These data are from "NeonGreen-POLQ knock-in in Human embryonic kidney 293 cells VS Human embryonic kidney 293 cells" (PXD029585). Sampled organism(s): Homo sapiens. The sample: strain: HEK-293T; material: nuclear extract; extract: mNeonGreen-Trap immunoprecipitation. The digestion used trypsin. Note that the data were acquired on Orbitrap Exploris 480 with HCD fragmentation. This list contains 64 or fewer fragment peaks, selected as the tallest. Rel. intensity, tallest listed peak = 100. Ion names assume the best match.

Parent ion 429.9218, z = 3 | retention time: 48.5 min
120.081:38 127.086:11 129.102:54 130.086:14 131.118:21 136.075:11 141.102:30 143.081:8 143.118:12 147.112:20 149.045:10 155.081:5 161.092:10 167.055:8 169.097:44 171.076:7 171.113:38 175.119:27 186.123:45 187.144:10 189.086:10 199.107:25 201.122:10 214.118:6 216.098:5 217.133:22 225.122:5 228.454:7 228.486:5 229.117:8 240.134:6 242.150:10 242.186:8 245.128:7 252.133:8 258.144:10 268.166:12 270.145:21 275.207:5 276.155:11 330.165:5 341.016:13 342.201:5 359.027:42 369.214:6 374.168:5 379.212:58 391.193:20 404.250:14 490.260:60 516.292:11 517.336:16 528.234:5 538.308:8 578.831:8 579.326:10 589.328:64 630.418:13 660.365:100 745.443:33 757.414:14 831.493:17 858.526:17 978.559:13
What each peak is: 147.112 (y1), 276.155 (y2), 404.250 (y3), 517.336 (y4), 630.418 (y5), 745.443 (y6), 858.526 (y7), 242.150 (b2), 129.102 (y1-H2O), 130.086 (y1-NH3), 258.144 (y2-H2O), 578.831 (y10-H2O^2), 579.326 (y10-NH3^2), 225.122 (b2-NH3)
Top candidate: IQSTLDILKEK
Chance of being right: 99%
Modified residues: none | Chemical formula: C57H102N14O19 | Precursor mass error: -0.8 ppm | Explained intensity: 20% | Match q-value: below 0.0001 | Protein match: Centrosomal protein of 290 kDa (CEP290, O15078) | Location: 409-419 | Observed mass: 1286.744 Da | Residues the ladder does not order: I1-Q2, S3-T4